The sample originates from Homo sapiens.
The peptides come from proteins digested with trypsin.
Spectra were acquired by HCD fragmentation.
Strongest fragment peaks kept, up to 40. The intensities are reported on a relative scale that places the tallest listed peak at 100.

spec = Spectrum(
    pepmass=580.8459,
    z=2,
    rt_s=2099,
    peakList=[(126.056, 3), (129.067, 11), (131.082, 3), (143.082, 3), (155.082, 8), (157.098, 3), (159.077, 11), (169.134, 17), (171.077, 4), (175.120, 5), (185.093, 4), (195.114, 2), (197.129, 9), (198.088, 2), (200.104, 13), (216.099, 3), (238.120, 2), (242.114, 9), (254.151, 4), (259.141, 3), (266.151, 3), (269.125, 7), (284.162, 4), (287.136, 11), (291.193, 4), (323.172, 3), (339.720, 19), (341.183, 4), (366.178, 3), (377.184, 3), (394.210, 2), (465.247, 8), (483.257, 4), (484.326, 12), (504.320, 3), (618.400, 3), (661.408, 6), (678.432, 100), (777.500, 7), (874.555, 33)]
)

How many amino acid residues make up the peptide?
Number of residues: 12.

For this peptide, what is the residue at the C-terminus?
R, that is, arginine.

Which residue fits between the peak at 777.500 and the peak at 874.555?
The step is 97.055; proline (P) has residue mass 97.053 and matches it.

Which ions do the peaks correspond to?
b2	129.07
int(AS-CO)	131.08
int(AA)	143.08
int(SP-CO)	157.10
int(AS)	159.08
int(PV-CO)	169.13
y1	175.12
int(SP)	185.09
int(PP)	195.11
int(PV)	197.13
b3	200.10
a4	259.14
int(SPV-H2O)	266.15
b4-H2O	269.13
int(SPV)	284.16
b4	287.14
y6++	339.72
b5-H2O	366.18
b6-H2O	465.25
b6	483.26
y4	484.33
int(PPPLV)	504.32
y6-NH3	661.41
y6	678.43
y7	777.50
y8	874.56

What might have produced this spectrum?
#1 GAASPVPPPLVR (0.99)

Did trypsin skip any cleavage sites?
Count: 0.